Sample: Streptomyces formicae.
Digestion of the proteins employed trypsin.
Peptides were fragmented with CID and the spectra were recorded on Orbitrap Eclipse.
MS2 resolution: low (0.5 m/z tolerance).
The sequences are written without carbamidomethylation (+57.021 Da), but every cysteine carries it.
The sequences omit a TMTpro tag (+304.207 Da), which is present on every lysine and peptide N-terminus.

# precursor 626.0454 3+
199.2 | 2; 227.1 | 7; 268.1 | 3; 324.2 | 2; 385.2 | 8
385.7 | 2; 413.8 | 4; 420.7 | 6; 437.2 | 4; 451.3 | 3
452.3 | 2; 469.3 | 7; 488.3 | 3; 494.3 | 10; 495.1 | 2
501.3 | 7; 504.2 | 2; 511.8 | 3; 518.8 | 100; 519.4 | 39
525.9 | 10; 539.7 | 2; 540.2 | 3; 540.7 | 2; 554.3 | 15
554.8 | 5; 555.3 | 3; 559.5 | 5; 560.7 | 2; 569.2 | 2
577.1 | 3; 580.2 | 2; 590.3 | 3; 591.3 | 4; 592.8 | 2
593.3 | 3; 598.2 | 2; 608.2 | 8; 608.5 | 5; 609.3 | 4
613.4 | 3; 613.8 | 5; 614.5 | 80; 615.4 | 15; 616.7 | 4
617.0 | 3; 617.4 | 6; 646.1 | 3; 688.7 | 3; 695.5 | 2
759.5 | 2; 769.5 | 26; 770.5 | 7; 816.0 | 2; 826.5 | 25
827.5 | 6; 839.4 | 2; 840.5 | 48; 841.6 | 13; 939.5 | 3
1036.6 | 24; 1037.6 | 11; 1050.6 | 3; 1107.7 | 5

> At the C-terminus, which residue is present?
It is arginine (R).

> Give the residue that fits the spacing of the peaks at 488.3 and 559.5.
A gap of 71.2 fits alanine (A), residue mass 71.0.

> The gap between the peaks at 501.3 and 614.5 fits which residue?
Gap of 113.2 observed, consistent with residue mass 113.1 for leucine or isoleucine (L/I).

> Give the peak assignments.
385.2 = y7 2+; 413.8 = y8 2+; 488.3 = y4; 501.3 = b2; 518.8 = y10 2+; 525.9 = b7 2+; 554.3 = b8 2+; 559.5 = y5; 614.5 = b3; 615.4 = b3 isotope; 688.7 = y13 2+; 769.5 = y7; 770.5 = y7 isotope; 816.0 = b13 2+; 826.5 = y8; 827.5 = y8 isotope; 840.5 = b5; 841.6 = b5 isotope; 939.5 = y9; 1036.6 = y10; 1037.6 = y10 isotope; 1050.6 = b7; 1107.7 = b8

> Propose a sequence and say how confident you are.
PVLPEPLGPLAELAR
Certainty: firm, 99%

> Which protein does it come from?
glycogen phosphorylase (KY5_5584, A0A291QG66), residues 11 to 25.

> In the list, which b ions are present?
b2, b3, b5, b7, b8 and b13.

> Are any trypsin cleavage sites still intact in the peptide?
Zero missed sites.

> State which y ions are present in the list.
y4, y5, y7, y8, y9, y10 and y13.